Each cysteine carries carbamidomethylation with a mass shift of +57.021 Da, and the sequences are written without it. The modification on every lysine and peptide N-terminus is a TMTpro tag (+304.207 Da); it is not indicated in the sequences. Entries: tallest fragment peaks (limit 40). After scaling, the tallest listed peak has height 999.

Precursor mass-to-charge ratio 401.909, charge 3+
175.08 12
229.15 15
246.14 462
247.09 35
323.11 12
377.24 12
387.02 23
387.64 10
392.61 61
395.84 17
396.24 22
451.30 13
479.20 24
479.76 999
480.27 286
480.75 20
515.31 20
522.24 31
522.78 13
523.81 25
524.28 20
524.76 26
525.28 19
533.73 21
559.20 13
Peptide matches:
1. RLAPTDAR, probable
PTMs: only the fixed ones
Formula: C45[13C]7H91N15[15N]2O15
Calculated mass: 1202.7056 Da
Explained intensity: 67%
Bond coverage: 2 of 7
Protein match: NADH-quinone oxidoreductase (KY5_4713, A0A291QDF5)
Protein positions: 664-671
Residues the ladder does not order: R1-D6
Explained peaks:
175.08 12 unknown
229.15 15 unknown
246.14 462 y2
247.09 35 unknown
323.11 12 unknown
377.24 12 unknown
387.02 23 unknown
387.64 10 unknown
392.61 61 unknown
395.84 17 unknown
396.24 22 unknown
451.30 13 unknown
479.20 24 unknown
479.76 999 b6++
480.27 286 unknown
480.75 20 unknown
515.31 20 b7++
522.24 31 unknown
522.78 13 unknown
523.81 25 unknown
524.28 20 unknown
524.76 26 unknown
525.28 19 unknown
533.73 21 unknown
559.20 13 unknown

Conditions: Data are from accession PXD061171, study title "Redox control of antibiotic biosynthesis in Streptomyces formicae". The sample is from Streptomyces formicae. Experimental condition: material: whole-cell biomass; medium: SFM agar; time: 5 days growth. Digestion protease: trypsin. Instrument: Orbitrap Eclipse (fragmentation by CID). Expect fragment mass errors of up to 0.5 m/z.